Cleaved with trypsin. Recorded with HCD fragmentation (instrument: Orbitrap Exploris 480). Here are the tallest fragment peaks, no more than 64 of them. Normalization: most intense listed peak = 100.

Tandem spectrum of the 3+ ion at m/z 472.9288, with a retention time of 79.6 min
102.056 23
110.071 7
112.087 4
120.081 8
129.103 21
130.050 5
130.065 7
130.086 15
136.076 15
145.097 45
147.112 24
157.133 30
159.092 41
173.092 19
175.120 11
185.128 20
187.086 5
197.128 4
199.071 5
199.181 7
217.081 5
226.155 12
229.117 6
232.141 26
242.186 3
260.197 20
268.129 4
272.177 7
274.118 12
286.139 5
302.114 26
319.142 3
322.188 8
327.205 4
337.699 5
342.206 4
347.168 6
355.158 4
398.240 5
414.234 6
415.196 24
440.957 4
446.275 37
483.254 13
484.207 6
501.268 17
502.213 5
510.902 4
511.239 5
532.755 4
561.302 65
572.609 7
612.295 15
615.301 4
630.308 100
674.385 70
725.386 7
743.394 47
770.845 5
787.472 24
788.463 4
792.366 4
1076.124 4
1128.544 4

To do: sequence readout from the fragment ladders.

The neutral mass of the precursor (m/z 472.9288, 3+) is 1415.765 Da.

Beginning at water plus a proton (19.018), read the y ions from the C-terminus:
y1 147.112: +128.094 = K
y2 260.197: +113.085 = L/I
y3 446.275: +186.078 = W
y4 561.302: +115.027 = D
y5 674.385: +113.083 = L/I
y6 787.472: +113.087 = L/I
Last y ion to whole peptide (MH+): 629.30 = residues not identified by this step

The b ions, taken from the N-terminus, build up from a proton (1.007):
b2 226.155: +225.148 = tentatively K + P, order unknown
b4 414.234: +188.079 = tentatively G + M, or S + T, order unknown
b5 501.268: +87.034 = S
b6 630.308: +129.040 = E
b7 743.394: +113.086 = L/I

Reading, N- to C-terminus: <gap 225.148><gap 188.079>SELLDWLK (unresolved stretches are given as masses). Mass does not tell L from I, so L stands for either.

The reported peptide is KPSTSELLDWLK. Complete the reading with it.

KP weighs 225.148, for the gap of 225.148.
ST weighs 188.080, for the gap of 188.079.
Whole peptide: calculated 1415.766 Da, measured 1415.765.

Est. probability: 99%
Identified fragments: 147.11 = y1 | 260.20 = y2 | 446.28 = y3 | 561.30 = y4 | 674.39 = y5 | 337.70 = y5^2 | 787.47 = y6 | 226.16 = b2 | 414.23 = b4 | 501.27 = b5 | 630.31 = b6 | 743.39 = b7 | 129.10 = y1-H2O | 130.09 = y1-NH3 | 242.19 = y2-H2O | 483.25 = b5-H2O | 612.30 = b6-H2O | 725.39 = b7-H2O | 199.07 = internal-SE-H2O | 217.08 = internal-SE | 229.12 = internal-LD | 268.13 = internal-PST-H2O | 274.12 = internal-DW-CO | 286.14 = internal-PST | 302.11 = internal-DW | 415.20 = internal-LDW | 502.21 = internal-PSTSE | 615.30 = internal-PSTSEL | 102.06 = imm(E) | 159.09 = imm(W)